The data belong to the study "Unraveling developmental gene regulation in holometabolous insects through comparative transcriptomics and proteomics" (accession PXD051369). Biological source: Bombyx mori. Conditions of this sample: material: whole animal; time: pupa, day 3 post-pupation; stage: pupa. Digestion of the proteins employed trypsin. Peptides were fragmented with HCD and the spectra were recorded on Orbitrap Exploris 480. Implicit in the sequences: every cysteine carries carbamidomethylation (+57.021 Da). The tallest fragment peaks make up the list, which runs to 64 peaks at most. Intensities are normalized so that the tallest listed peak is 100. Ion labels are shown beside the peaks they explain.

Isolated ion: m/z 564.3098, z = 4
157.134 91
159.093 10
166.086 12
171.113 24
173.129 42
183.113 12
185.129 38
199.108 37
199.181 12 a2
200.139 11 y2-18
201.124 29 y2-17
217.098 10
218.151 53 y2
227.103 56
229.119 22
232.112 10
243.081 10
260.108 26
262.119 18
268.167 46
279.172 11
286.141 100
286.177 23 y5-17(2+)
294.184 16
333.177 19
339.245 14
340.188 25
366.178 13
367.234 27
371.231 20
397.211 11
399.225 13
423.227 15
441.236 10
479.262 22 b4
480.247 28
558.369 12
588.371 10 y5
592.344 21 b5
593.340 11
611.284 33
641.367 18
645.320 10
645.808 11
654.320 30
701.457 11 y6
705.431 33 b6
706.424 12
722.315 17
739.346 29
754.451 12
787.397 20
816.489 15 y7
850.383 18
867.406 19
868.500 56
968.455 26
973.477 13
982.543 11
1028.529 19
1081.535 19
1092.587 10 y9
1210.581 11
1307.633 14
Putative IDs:
  LLDHILQPTMFEDIKEIAK: 0.90
Formula: C103H168N24O30S
Calculated monoisotopic mass: 2253.2079 Da
Error: +1.0 ppm
Bond coverage: 8 of 18
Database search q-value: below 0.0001
Precursor neutral mass: 2253.210 Da
Likely co-fragmented peptide: ALTVPELTQQMFDAK, charge 3, m/z 564.63; its peaks: b2 at 185.129 | y3 at 333.177 | y4 at 480.247 | y5 at 611.284 | y6 at 739.346 | y7 at 867.406 | y8 at 968.455 | y9 at 1081.535 | y10 at 1210.581 | y11 at 1307.633